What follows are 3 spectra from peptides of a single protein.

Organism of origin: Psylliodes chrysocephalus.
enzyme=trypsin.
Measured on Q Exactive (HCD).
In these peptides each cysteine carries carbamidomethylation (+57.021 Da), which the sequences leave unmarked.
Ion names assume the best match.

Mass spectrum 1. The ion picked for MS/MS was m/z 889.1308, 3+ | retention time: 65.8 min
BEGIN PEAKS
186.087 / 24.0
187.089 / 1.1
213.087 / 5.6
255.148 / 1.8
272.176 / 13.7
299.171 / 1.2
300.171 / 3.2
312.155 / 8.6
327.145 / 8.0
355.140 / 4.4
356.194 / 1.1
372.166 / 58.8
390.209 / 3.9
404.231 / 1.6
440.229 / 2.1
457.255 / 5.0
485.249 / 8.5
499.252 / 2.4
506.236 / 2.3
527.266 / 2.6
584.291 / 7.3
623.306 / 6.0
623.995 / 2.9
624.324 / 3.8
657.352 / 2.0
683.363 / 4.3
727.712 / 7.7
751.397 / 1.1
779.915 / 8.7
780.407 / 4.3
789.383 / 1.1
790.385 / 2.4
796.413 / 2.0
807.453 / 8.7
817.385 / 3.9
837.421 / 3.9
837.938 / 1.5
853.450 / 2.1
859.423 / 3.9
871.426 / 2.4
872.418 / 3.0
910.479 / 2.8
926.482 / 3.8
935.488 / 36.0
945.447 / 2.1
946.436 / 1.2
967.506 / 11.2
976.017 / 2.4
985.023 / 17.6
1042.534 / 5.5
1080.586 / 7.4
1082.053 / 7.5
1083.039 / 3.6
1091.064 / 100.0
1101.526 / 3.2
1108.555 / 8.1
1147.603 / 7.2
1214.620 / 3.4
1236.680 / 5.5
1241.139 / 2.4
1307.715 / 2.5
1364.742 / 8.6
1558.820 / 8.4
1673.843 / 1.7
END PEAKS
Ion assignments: b2 = 186.09 | b2 M+1 = 187.09 | internal PD = 213.09 | internal WI-CO = 272.18 | internal WI = 300.17 | internal PDV = 312.16 | b3-NH3 = 355.14 | b3 = 372.17 | y4 = 390.21 | a4 = 457.26 | b4 = 485.25 | internal PVDGH = 506.24 | y5 = 527.27 | y6 = 584.29 | internal PDVPVD = 623.31 | y7 = 683.36 | y17²⁺ = 751.40 | y18²⁺ = 779.92 | y19²⁺ = 837.42 | y9 = 853.45 | y10 = 910.48 | y21-H2O²⁺ = 926.48 | y21²⁺ = 935.49 | y11 = 967.51 | y22-H2O²⁺ = 976.02 | y22²⁺ = 985.02 | y23²⁺ = 1042.53 | y12 = 1080.59 | y24-H2O²⁺ = 1082.05 | y24²⁺ = 1091.06 | y25²⁺ = 1147.60 | y14 = 1236.68 | y15 = 1307.72 | y16 = 1364.74 | y18 = 1558.82 | y19 = 1673.84
Putative peptide: GQWIPDVPVDGHGAGVIGGGIVGHGSAR
Posterior probability: 0.90

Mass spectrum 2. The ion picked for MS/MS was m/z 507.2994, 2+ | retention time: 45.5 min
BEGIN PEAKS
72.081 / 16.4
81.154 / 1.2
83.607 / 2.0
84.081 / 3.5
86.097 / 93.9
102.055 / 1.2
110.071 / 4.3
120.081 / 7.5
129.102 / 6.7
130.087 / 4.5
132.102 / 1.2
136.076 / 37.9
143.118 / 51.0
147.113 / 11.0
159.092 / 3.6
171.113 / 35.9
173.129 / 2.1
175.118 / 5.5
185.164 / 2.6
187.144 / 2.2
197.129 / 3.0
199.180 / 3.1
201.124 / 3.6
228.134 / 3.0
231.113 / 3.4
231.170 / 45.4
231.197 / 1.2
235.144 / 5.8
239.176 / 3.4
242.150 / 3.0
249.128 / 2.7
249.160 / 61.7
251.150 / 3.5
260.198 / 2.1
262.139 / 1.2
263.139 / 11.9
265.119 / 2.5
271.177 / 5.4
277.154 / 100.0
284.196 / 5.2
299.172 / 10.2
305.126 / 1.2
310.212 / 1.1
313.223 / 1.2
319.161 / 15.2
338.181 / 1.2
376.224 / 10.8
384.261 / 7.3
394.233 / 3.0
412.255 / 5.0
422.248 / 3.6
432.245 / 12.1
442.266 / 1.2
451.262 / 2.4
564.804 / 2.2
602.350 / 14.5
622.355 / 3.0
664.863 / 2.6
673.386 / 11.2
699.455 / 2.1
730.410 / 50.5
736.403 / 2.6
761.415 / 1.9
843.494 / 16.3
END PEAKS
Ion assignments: imm. K-NH3 = 84.08 | imm. L/I = 86.10 | y1-H2O = 129.10 | y1-NH3 = 130.09 | a2 = 143.12 | y1 = 147.11 | b2 = 171.11 | internal LGA = 242.15 | y2 = 262.14 | b3 = 284.20 | internal LGAG = 299.17 | y3 = 319.16 | a5 = 384.26 | b5 = 412.26 | y9²⁺ = 422.25 | y4 = 432.25 | b6-H2O = 451.26 | y6 = 602.35 | y7 = 673.39 | y8 = 730.41 | y9 = 843.49
Putative peptide: GLLGAGIIGDK
Posterior probability: 0.90

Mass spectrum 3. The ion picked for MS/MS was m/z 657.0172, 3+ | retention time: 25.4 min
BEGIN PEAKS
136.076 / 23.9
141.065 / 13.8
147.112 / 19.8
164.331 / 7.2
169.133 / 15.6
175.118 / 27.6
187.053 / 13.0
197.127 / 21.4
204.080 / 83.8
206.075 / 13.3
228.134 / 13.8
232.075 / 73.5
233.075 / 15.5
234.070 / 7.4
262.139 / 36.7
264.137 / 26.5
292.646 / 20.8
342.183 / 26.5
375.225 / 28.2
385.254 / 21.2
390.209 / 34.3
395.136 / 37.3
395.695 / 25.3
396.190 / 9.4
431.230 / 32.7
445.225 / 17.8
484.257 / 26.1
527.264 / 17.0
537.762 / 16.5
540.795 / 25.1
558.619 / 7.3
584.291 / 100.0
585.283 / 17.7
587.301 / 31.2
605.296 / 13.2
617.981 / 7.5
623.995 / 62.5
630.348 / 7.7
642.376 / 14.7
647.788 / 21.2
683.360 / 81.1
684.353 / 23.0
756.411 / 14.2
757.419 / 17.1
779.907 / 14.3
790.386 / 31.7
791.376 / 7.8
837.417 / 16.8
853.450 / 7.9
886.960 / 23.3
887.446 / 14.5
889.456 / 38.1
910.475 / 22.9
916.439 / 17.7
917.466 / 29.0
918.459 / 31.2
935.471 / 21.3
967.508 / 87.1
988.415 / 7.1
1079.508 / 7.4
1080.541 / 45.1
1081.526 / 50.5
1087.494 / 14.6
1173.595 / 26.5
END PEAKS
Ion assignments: a2 = 169.13 | y1 = 175.12 | b2 = 197.13 | internal AGV = 228.13 | y5²⁺ = 264.14 | y6²⁺ = 292.65 | y7²⁺ = 342.18 | y4 = 390.21 | b9²⁺ = 395.70 | b10²⁺ = 445.23 | y11²⁺ = 484.26 | y5 = 527.26 | y12²⁺ = 540.80 | y19³⁺ = 558.62 | y6 = 584.29 | b14²⁺ = 587.30 | b6 = 605.30 | y21³⁺ = 624.00 | y7 = 683.36 | y18²⁺ = 779.91 | b9 = 790.39 | y19²⁺ = 837.42 | y9 = 853.45 | y20²⁺ = 886.96 | b10 = 889.46 | y10 = 910.48 | y21²⁺ = 935.47 | y11 = 967.51 | b14 = 1173.60
Putative peptide: VPVDGHGAGVIGGGIVGHGSAR
Posterior probability: 0.99

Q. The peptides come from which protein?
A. Uncharacterized protein (PSYICH_LOCUS2887, A0A9P0G8D1).

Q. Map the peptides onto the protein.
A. GLLGAGIIGDK (20-30), GQWIPDVPVDGHGAGVIGGGIVGHGSAR (39-66), VPVDGHGAGVIGGGIVGHGSAR (45-66).

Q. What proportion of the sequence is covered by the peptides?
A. Coverage: 39 of 173 residues, 23%.